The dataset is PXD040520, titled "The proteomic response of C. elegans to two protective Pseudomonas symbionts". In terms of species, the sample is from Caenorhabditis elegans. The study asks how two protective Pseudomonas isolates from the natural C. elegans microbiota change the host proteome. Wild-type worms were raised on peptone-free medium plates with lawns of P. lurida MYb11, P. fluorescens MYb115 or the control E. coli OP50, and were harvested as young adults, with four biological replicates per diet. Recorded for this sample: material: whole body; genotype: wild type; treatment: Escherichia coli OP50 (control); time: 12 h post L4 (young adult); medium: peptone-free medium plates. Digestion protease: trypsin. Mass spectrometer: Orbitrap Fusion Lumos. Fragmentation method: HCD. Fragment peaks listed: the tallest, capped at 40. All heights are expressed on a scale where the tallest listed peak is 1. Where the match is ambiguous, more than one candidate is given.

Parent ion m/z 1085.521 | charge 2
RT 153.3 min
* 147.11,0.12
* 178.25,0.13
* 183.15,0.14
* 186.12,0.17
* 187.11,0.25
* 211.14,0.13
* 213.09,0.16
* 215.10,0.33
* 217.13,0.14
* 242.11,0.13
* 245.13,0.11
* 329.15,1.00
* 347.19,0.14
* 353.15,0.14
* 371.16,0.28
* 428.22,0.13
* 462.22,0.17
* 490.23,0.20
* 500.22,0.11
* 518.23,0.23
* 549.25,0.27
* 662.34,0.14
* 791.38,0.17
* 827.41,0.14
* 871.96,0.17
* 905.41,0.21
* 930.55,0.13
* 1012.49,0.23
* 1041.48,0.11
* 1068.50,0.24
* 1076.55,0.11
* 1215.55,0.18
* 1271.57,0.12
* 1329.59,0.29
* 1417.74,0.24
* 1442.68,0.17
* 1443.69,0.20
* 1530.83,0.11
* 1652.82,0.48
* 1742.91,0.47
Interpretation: FPGSEPLLNFYNELSDAEK - 0.99
Chemical formula: C99H144N22O33; Share of listed intensity explained: 44%; Cleavages seen: 13 of 18; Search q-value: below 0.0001; Protein match: Probable UDP-N-acetylglucosamine pyrophosphorylase (C36A4.4, Q18493); Location: 15-33; Protein's organism: Caenorhabditis elegans; Observed mass: 2169.027 Da; Order taken from the database: F1-P2, G3-E5, P6-L7, A17-E18
Fragment assignments: 147.11 (y1) | 217.13 (a2) | 242.11 (int PGS) | 245.13 (b2) | 347.19 (y3) | 462.22 (y4) | 490.23 (a5) | 500.22 (b5-H2O) | 518.23 (b5) | 549.25 (y5) | 662.34 (y6) | 791.38 (y7) | 905.41 (y8) | 1068.50 (y9) | 1215.55 (y10) | 1329.59 (y11) | 1442.68 (y12) | 1443.69 (y12 13C) | 1652.82 (y14)